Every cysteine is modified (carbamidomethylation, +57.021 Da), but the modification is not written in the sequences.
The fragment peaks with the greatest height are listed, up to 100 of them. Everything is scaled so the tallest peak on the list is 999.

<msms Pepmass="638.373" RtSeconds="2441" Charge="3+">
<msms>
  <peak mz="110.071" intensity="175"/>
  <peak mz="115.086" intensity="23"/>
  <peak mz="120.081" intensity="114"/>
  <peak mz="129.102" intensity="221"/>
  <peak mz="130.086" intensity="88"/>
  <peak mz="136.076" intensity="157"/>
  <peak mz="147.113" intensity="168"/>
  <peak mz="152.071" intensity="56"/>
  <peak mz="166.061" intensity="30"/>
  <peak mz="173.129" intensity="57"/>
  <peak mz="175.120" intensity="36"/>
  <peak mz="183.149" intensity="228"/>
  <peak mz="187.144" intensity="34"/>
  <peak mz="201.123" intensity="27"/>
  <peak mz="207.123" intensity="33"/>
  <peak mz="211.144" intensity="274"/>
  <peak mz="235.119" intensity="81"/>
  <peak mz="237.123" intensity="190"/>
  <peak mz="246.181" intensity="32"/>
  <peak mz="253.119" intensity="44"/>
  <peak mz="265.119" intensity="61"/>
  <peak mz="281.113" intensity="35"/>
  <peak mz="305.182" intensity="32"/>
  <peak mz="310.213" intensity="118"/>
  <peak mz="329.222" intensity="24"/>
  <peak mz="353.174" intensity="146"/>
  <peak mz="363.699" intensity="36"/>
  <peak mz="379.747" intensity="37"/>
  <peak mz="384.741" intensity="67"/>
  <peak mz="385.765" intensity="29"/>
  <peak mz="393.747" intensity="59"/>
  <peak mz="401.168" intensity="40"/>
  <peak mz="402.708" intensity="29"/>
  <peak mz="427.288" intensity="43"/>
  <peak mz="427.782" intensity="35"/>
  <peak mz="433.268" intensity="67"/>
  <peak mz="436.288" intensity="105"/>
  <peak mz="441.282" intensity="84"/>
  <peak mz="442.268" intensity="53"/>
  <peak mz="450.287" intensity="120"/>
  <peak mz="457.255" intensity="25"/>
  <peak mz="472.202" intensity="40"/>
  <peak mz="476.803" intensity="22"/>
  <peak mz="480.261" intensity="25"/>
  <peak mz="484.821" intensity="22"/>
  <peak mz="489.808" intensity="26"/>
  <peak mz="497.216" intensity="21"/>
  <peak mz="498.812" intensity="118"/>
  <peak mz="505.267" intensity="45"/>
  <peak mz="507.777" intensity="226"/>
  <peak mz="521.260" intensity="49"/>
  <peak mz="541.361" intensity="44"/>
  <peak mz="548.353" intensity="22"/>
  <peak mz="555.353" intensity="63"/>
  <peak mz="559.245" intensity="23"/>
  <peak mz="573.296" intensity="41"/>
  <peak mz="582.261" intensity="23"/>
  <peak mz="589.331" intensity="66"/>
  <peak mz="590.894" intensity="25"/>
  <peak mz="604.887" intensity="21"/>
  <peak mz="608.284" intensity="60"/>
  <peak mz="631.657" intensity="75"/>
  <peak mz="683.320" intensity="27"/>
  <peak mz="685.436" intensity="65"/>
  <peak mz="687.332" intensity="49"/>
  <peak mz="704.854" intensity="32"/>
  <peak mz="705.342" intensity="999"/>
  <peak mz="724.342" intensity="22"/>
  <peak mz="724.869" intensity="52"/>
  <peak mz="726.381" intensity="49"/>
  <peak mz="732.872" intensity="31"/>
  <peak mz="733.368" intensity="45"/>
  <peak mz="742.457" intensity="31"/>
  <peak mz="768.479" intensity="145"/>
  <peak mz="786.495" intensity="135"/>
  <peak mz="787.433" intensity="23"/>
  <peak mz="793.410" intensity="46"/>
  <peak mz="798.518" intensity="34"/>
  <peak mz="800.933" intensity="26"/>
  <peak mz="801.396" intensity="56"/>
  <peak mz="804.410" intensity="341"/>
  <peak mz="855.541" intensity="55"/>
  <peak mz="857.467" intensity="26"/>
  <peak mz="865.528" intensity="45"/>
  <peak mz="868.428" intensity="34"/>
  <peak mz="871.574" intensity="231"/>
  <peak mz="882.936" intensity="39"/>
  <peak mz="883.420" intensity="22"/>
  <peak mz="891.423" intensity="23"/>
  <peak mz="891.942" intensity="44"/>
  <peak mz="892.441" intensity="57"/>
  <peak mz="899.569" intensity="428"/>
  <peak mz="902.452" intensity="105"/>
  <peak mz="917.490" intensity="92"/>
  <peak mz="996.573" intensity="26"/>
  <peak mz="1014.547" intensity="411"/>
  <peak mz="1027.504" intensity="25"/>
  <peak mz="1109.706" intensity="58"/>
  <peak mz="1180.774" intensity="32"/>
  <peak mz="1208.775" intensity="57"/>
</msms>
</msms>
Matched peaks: 147.11 y1+ +K, 305.18 y3+ +AS, 521.26 y5+ +SE, 608.28 y6+ +S, 705.34 y7+ +P, 353.17 y7++, 804.41 y8+ +V, 402.71 y8++, 917.49 y9+ +I, 1014.55 y10+ +P, 507.78 y10++, 685.44 b6+, 393.75 b7++ +T, 899.57 b8+ +L, 450.29 b8++, 498.81 b9++ +P, 1109.71 b10+ +I, 555.35 b10++, 1208.78 b11+ +V, 604.89 b11++, 129.10 y1-H2O+, 130.09 y1-NH3+, 687.33 y7-H2O+, 768.48 b7-H2O+, 384.74 b7-H2O++, 441.28 b8-H2O++, 489.81 b9-H2O++, 871.57 a8+, 1180.77 a11+, 173.13 int(IS-CO), 183.15 int(LP-CO), 201.12 int(IS), 211.14 int(LP), 310.21 int(PIV), 401.17 int(PSSE), 472.20 int(PSSEA)
Likeliest peptide: KRISSLTLPIVPSSEASK
Probability correct: 99%
Not ruled out: n/a
Modifications: none; Chemical formula: C84H149N23O27; Calculated monoisotopic mass: 1912.0993 Da; Matched intensity: 63%; Bonds covered: 10 of 17; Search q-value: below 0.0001; From protein: Gamma-aminobutyric acid receptor subunit alpha-6 (Gabra6, P16305); Protein positions: 372-389; Neutral mass: 1912.097 Da; Residues whose order the peaks leave open: K1-L6, S14-E15, A16-S17

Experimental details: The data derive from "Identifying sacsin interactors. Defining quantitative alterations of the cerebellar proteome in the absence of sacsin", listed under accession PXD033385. Organisms in this study: Homo sapiens and Mus musculus. Recorded for this sample: strain: C57BL/6; material: cerebellum; genotype: wild type; extract: whole tissue lysate (8 M urea); method: Orbitrap Exploris 480. The proteins were cleaved with trypsin. Fragment ions were generated by HCD.